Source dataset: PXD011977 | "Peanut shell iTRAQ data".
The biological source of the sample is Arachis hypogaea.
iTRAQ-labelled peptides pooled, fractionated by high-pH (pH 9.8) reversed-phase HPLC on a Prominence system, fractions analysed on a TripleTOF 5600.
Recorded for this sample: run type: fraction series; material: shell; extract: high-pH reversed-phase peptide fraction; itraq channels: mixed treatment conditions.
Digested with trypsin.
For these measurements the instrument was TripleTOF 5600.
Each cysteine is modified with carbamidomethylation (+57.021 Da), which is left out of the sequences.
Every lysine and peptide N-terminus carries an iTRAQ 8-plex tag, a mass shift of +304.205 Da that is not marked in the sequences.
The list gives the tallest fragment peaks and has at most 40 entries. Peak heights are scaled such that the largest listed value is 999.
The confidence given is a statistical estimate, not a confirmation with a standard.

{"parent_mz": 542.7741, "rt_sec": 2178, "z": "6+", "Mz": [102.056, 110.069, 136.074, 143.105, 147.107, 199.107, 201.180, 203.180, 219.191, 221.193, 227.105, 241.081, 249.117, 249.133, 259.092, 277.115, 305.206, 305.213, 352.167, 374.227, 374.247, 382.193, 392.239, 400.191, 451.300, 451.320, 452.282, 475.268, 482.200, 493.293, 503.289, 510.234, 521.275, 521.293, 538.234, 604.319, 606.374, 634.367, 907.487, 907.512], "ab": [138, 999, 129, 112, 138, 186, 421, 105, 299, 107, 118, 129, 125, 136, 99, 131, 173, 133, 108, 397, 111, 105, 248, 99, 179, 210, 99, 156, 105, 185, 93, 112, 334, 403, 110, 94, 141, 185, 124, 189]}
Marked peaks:
451.320  y1 +K
907.512  y5
392.239  b1 +S
521.293  b2 +E
634.367  b3 +L
493.293  a2
606.374  a3
102.056  imm E
110.069  imm H
136.074  imm Y
305.213  cleaved tag
Top hit: SELFEEAGEDHVYHIFHPETEK [0.60]
Observed mass: 3250.601 Da